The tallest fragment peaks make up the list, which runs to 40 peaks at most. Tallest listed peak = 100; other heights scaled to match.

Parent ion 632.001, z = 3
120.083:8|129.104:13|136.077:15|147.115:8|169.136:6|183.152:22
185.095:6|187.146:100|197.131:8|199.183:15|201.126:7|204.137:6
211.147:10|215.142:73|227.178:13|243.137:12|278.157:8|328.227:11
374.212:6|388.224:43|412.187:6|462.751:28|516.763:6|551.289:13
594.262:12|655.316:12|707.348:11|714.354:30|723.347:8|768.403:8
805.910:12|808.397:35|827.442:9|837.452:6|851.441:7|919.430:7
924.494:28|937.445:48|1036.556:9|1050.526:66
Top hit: DKTFYITTPIYYPSGK
Confidence in the match: 99%
Mods: none; Elemental formula: C91H132N18O26; Explained intensity: 40%; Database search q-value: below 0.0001; Precursor neutral mass: 1892.981 Da; Order not shown by the fragments: D1-Y5, P13-S14
Interpreted peaks: b_9-NH3+ (1050.526); y_4+ (388.224); y_6+ (714.354); y_8+ (924.494); y_8++ (462.751); imm(Y) (136.077); y_1-H2O+ (129.104); y_5+ (551.289); b_5+ (655.316); y_7+ (827.442); b_6+ (768.403); imm(F) (120.083); y_1+ (147.115); b_7-H2O+ (851.441); y_2+ (204.137); internal PIY (374.212)

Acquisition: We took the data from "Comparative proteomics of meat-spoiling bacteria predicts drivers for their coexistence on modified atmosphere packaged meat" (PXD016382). Sample conditions: material: bacterial cells; medium: meat simulation medium; time: exponential growth phase. The digestion used trypsin. Mass spectrometer Q Exactive HF-X, fragmentation HCD.